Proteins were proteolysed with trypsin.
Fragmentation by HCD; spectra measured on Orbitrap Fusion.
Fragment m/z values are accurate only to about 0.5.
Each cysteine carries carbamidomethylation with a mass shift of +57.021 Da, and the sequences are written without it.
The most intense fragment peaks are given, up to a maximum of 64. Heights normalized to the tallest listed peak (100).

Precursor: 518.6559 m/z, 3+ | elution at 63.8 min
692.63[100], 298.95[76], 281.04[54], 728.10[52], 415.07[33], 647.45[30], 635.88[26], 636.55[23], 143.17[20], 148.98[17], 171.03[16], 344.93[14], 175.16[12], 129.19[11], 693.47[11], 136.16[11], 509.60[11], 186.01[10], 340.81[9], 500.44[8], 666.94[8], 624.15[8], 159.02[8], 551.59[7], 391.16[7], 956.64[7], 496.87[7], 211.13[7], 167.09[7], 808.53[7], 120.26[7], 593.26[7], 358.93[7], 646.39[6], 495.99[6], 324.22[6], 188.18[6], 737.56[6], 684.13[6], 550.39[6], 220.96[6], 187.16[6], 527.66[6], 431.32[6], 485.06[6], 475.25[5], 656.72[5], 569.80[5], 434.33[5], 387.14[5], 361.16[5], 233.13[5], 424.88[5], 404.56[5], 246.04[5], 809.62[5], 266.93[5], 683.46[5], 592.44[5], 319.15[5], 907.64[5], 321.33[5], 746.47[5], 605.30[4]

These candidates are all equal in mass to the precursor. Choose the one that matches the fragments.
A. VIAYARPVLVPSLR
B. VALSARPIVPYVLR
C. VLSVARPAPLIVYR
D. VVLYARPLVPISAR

B: VALSARPIVPYVLR.

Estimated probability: 99%
Fragment assignments:
175.16,y1 +R
550.39,y4 +YVL
647.45,y5 +P
746.47,y6 +V
956.64,y8 +PI
592.44,y10²⁺ +AR
635.88,y11²⁺ +S
692.63,y12²⁺ +L
728.10,y13²⁺ +A
171.03,b2 +VA
808.53,b8
907.64,b9 +V
143.17,a2
136.16,imm. Y